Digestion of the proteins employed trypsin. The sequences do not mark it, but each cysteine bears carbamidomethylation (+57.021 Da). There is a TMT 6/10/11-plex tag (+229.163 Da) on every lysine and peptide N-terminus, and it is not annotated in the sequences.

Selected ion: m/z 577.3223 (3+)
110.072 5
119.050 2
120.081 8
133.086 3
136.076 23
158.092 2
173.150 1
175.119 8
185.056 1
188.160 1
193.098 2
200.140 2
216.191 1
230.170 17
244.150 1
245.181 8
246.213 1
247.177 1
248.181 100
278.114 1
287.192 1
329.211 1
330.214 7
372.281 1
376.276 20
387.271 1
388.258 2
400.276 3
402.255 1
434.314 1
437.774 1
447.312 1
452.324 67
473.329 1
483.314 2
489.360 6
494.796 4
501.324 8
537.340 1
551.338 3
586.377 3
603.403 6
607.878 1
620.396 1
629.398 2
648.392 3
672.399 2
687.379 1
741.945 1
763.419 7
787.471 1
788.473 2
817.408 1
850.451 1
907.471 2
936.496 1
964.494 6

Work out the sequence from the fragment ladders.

Charge 3+ and m/z 577.3223 put the neutral mass of the precursor at 1728.945 Da.

From the C-terminus, the y series, with water plus one proton (19.018) as its origin:
y1 376.276: +357.258 = K(+229.16)
y2 489.360: +113.084 = L/I
y3 603.403: +114.043 = N
From the last y ion to the intact peptide (MH+): 1126.55 = a gap of unknown composition

The b-ion series, read from the N-terminus, with a start of 1.007 (one proton):
b1 287.192: +286.185 = G with the terminal +229.16
b2 400.276: +113.084 = L/I
b3 501.324: +101.048 = T
b4 648.392: +147.068 = F
b5 763.419: +115.027 = D
b6 850.451: +87.032 = S
b7 907.471: +57.020 = G
b8 964.494: +57.023 = G

Across the two ladders, b 964.494 to the complement of y 603.403: 163.06 = Y

The matched peptide reads GLTFDSGGYNIK and has a calculated mass of 1728.945 Da. These steps cannot tell L from I.

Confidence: 0.99
Interpreted peaks: {"immonium Y": 136.08, "y(1)": 376.28, "tag ion": 230.17, "immonium F": 120.08, "y(2)++": 245.18, "b(3)": 501.32, "b(5)": 763.42, "y(3)": 603.40, "y(2)": 489.36, "b(8)": 964.49, "y(3)-NH3": 586.38, "b(4)": 648.39, "b(2)": 400.28, "b(7)": 907.47, "b(3)-H2O": 483.31, "b(1)": 287.19, "a(2)": 372.28, "b(6)": 850.45, "a(8)": 936.50, "int GGY": 278.11, "a(3)": 473.33, "a(4)": 620.40}